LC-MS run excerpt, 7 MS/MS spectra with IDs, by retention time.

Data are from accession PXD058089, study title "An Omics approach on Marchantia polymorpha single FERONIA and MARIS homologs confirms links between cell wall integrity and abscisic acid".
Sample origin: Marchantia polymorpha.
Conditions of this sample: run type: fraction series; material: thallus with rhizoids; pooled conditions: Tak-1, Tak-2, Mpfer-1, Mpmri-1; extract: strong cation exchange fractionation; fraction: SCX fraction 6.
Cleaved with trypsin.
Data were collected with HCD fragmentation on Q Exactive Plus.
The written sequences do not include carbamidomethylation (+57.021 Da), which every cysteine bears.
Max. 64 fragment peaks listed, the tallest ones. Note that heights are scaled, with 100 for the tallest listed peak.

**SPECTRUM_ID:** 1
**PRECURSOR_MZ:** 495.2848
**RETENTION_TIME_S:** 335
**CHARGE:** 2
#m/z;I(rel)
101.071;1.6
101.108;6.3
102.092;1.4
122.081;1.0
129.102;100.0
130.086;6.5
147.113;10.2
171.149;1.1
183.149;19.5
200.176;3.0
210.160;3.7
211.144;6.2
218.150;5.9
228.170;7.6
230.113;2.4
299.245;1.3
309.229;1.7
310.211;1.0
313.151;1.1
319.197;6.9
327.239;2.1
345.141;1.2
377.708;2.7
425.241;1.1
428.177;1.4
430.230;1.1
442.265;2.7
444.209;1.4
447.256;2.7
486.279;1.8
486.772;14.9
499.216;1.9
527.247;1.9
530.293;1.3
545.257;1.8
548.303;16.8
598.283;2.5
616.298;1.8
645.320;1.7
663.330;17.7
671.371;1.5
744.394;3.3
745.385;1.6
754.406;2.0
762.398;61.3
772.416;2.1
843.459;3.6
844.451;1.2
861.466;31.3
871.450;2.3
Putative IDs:
1. KVVDTQTAK - firm
Mods: none
Cleavages seen: 8 of 8
Stretches of unproven order: none
Annotation:
129.102,y1-H2O
762.398,y7
861.466,y8
663.330,y6
548.303,y5
486.772,precursor-NH3++
147.113,y1
228.170,b2
319.197,y3
130.086,y1-NH3
101.108,a1
211.144,b2-NH3
218.150,y2
210.160,b2-H2O
843.459,b8
744.394,y7-H2O
200.176,a2
377.708,b7-H2O++
447.256,y4
442.265,b4
230.113,int. TQ
327.239,b3
772.416,b7
754.406,b7-H2O
486.279,precursor-H2O++
309.229,b3-H2O
645.320,y6-H2O
101.071,immonium Q
671.371,b6
444.209,int. VDTQ
299.245,a3
530.293,y5-H2O
345.141,int. DTQ
425.241,b4-NH3
430.230,y4-NH3
310.211,b3-NH3

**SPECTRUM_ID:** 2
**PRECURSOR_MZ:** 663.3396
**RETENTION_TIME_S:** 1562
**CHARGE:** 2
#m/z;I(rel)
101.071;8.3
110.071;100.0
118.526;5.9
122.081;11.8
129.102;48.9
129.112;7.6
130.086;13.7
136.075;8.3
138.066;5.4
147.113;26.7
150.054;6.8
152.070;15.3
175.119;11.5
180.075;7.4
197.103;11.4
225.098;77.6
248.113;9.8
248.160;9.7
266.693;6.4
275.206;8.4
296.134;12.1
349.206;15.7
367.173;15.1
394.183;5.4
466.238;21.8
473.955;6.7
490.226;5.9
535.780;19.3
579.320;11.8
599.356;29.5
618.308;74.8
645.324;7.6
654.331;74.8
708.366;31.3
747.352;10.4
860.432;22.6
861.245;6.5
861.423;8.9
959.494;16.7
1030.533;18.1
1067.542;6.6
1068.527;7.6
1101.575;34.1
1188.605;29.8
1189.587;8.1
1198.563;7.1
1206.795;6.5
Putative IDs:
1. HSAAVLEPGDTTK - firm
Mods: none
Cleavages seen: 10 of 12
Protein match: Uncharacterized protein (AXG93_163s1270, A0A176VCA7)
Stretches of unproven order: P8-D10
Annotation:
110.071,immonium H
225.098,b2
618.308,y6
654.331,precursor-H2O++
129.102,y1-H2O
1101.575,y11
708.366,b7
1188.605,y12
147.113,y1
860.432,y8
466.238,b5
1030.533,y10
959.494,y9
349.206,y3
367.173,b4
130.086,y1-NH3
296.134,b3
579.320,b6
197.103,a2
747.352,y7
248.160,y2

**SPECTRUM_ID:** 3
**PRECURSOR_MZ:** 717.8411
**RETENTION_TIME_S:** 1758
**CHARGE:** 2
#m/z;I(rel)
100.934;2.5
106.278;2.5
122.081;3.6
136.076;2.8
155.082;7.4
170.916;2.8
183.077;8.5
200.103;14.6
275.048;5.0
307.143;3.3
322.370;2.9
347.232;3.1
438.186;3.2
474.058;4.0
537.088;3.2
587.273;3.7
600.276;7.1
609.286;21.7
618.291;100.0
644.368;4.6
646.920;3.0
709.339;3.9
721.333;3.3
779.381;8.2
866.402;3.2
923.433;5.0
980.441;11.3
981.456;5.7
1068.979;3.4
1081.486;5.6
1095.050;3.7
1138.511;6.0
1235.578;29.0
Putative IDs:
1. AQPGTGGSGGGGAFGTR - good
Mods: none
Cleavages seen: 7 of 16
Stretches of unproven order: A1-Q2, G9-R17
Annotation:
618.291,y15++
1235.578,y15
609.286,y15-H2O++
200.103,b2
980.441,y12
183.077,b2-NH3
779.381,y9
155.082,int. PG
1138.511,y14
1081.486,y13
923.433,y11
709.339,precursor-NH3++
866.402,y10

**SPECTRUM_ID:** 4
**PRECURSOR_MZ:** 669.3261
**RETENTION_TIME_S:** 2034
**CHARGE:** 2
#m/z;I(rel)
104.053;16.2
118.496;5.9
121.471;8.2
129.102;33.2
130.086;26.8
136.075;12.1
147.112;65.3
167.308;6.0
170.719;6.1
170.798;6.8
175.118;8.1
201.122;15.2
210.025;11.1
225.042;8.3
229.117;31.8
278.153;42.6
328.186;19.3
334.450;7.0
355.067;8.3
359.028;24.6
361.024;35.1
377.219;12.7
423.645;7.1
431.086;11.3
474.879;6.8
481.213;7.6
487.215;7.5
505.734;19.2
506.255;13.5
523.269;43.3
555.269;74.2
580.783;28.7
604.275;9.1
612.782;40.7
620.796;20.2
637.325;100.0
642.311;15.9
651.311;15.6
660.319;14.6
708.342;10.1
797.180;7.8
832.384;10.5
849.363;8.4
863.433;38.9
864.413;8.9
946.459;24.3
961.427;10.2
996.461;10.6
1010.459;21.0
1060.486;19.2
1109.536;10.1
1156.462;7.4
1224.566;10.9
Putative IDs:
1. IDVM[+15.9949]NKDEVMK - firm
Mods: oxidation on M4
Cleavages seen: 8 of 10
Stretches of unproven order: N5-D7
Annotation:
637.325,precursor-CH4SO++
555.269,y9++
147.112,y1
523.269,y9-CH4SO++
278.153,y2
612.782,y10++
863.433,y7
129.102,y1-H2O
229.117,b2
580.783,y10-CH4SO++
130.086,y1-NH3
946.459,y8-CH4SO
1010.459,y8
328.186,b3
505.734,y8++
1060.486,b9
104.053,immonium M
201.122,a2
660.319,precursor-H2O++
506.255,y4
377.219,y3
1224.566,y10
832.384,b7
961.427,b8
1109.536,y9
481.213,b8++
487.215,int. NKDE

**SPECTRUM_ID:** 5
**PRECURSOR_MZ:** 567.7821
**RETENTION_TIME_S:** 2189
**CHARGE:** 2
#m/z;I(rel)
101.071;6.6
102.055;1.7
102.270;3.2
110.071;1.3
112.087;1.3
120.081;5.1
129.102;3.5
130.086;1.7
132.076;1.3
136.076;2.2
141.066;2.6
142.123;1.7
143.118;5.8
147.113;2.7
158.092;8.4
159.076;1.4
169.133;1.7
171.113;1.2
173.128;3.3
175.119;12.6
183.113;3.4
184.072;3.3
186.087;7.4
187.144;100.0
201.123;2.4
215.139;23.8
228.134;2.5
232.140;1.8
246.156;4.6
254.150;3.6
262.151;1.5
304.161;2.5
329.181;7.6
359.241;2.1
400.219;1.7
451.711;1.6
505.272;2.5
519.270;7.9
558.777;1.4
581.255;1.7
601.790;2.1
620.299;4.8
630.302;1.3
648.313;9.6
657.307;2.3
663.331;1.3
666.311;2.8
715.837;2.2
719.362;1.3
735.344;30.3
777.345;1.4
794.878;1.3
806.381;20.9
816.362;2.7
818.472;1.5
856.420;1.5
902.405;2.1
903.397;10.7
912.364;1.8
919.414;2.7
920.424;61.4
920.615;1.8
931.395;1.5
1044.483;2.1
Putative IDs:
1. TLNASECIAR - firm
Mods: only the fixed ones
Cleavages seen: 8 of 9
Stretches of unproven order: T1-L2
Annotation:
187.144,a2
920.424,y8
735.344,y6
215.139,b2
806.381,y7
175.119,y1
903.397,y8-NH3
648.313,y5
158.092,y1-NH3
519.270,y4
329.181,b3
186.087,int. NA
246.156,y2
141.066,int. AS-H2O
228.134,int. LN
359.241,y3
102.055,immonium E
400.219,b4
451.711,y8-H2O++
558.777,precursor-H2O++
159.076,int. AS
630.302,y5-H2O
112.087,immonium R-NH3

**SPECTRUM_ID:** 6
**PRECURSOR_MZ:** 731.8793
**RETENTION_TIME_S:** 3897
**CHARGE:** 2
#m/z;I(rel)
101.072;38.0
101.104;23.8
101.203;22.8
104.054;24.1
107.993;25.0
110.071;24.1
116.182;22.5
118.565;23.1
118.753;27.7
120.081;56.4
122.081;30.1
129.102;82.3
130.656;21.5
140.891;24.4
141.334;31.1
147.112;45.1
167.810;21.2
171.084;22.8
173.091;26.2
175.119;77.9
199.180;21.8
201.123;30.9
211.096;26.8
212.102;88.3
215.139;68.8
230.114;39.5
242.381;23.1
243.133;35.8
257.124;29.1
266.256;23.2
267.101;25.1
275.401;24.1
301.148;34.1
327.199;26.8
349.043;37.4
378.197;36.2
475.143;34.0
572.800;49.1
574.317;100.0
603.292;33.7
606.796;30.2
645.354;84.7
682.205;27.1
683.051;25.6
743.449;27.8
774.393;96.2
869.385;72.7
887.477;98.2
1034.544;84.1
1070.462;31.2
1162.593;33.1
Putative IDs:
1. ATGAQFLEAPVSGSK - firm
Mods: none
Cleavages seen: 10 of 14
Protein match: 6-phosphogluconate dehydrogenase NADP-binding domain-containing protein (AXG93_2338s1100, A0A176VJ23)
Stretches of unproven order: A1-T2, P10-V11, S12-S14
Annotation:
574.317,y6
887.477,y9
774.393,y8
212.102,b3-H2O
645.354,y7
1034.544,y10
129.102,y1-H2O
215.139,int. LE-CO
120.081,immonium F
572.800,y11-H2O++
147.112,y1
230.114,b3
101.072,immonium Q
378.197,y4
243.133,int. LE
301.148,b4
1162.593,y11
257.124,int. GAQ
173.091,b2

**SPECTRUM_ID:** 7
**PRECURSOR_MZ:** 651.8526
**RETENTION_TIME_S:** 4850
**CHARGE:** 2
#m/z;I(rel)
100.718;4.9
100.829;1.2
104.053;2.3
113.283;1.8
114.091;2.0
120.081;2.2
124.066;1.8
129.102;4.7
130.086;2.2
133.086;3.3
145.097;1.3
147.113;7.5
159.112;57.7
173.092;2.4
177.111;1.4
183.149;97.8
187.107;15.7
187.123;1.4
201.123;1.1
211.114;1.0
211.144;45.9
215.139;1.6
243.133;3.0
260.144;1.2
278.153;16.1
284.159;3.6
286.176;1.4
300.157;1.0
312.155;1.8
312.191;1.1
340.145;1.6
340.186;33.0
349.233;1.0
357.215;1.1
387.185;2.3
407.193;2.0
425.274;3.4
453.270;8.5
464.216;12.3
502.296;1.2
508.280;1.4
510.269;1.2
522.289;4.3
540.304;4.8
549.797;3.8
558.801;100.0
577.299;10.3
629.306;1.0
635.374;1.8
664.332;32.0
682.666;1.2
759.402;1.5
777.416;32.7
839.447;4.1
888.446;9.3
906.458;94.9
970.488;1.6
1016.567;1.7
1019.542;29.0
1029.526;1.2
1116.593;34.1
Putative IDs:
1. SVPIEISIGEMK - firm
Mods: none
Cleavages seen: 10 of 11
Protein match: NADP-dependent oxidoreductase domain-containing protein (AXG93_4905s1160, A0A176VKX2)
Stretches of unproven order: S1-V2
Annotation:
558.801,y10++
183.149,int. PI-CO
906.458,y8
159.112,a2
211.144,int. PI
1116.593,y10
340.186,int. PIE
777.416,y7
664.332,y6
1019.542,y9
278.153,y2
187.107,b2
464.216,y4
577.299,y5
888.446,y8-H2O
453.270,int. PIEI
147.113,y1
540.304,int. PIEIS
129.102,y1-H2O
549.797,y10-H2O++
284.159,b3
243.133,int. IE
387.185,int. SIGE
104.053,immonium M
130.086,y1-NH3
407.193,y3
215.139,int. IE-CO
759.402,y7-H2O
508.280,b5-H2O
260.144,y2-H2O
201.123,int. IS
300.157,int. IGE